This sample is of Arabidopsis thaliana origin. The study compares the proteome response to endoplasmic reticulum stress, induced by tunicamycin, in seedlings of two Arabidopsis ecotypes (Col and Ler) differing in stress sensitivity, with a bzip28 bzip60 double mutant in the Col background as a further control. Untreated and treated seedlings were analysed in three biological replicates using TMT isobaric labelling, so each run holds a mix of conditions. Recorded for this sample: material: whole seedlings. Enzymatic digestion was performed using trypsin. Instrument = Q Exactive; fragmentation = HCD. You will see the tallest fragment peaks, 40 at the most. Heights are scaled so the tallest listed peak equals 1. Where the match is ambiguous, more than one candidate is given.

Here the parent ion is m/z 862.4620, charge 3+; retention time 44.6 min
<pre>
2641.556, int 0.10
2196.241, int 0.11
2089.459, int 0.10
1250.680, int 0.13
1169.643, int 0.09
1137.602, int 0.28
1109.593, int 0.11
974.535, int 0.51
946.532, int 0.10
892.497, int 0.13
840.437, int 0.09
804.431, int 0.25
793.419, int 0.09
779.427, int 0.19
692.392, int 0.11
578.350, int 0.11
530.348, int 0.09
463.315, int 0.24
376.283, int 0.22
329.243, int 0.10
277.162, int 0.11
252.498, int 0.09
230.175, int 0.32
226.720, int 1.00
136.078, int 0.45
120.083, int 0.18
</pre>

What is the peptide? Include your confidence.
(+229.16)-VC(+57.02)LSN(+0.98)GIYLLNESLSNDSK(+229.16) (prob. 95%)

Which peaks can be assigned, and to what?
974.54 b7, 136.08 immonium Y, 230.18 intact tag, 1137.60 b8, 804.43 b5, 463.32 y2, 376.28 y1, 779.43 y5, 1250.68 b9, 892.50 y6, 277.16 internal IY, 692.39 y4, 578.35 y3, 1109.59 a8, 946.53 a7, 329.24 b1

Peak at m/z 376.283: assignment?
It is y1 at m/z 376.283: the last residue (K), charge 1+.

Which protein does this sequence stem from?
AT5g35440/MOK9_2 (NOT10, Q93ZI7), residues 515 to 533; the same sequence is also encoded elsewhere (other genes: 4).

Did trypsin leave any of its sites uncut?
No missed sites.

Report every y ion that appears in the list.
y1, y2, y3, y4, y5 and y6.